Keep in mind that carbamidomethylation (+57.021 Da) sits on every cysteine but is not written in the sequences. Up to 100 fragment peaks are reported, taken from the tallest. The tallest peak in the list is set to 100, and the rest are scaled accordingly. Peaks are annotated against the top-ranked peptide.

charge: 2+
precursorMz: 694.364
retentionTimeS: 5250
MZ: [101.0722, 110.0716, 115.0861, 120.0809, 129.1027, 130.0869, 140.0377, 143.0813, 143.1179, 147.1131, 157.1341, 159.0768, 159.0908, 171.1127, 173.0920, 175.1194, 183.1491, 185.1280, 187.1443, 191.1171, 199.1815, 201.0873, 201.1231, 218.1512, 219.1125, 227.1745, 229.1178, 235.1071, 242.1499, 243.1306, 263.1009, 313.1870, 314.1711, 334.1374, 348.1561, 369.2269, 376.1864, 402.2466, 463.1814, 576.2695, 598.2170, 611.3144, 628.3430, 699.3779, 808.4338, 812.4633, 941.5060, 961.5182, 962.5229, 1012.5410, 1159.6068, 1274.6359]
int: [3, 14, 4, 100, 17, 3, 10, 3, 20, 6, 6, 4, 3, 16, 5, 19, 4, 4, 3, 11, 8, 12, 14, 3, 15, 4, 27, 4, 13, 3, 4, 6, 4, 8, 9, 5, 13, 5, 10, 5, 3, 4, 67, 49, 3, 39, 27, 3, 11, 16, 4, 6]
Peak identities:
m/z 120.08: imm. F
m/z 628.34: y5
m/z 699.38: y6
m/z 812.46: y7
m/z 229.12: b2
m/z 941.51: y8
m/z 175.12: y1
m/z 1012.54: y9
m/z 219.11: internal FA
m/z 201.12: a2
m/z 376.19: b3
m/z 201.09: internal AE
m/z 191.12: internal FA-CO
m/z 463.18: internal DFAE
m/z 348.16: internal FAE
m/z 334.14: internal DFA
m/z 1274.64: y11
m/z 157.13: internal LA-CO
m/z 173.09: internal AE-CO
m/z 402.25: y3
m/z 576.27: b5
m/z 314.17: internal AEL
m/z 185.13: internal LA
m/z 235.11: internal DF-CO
m/z 611.31: y5-NH3
m/z 263.10: internal DF
m/z 1159.61: y10
Peptide call: IDFAELAPELNR, high, 99%
Modified residues: none
Elemental formula: C62H98N16O20
Calculated mass: 1386.7143 Da
Share of listed intensity explained: 74%
Cleavages seen: 9 of 11
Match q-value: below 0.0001
Residues whose order the peaks leave open: P8-E9, L10-N11

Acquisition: The biological material was derived from Microbacterium sp. Digest: trypsin. The spectra were recorded on Q Exactive HF.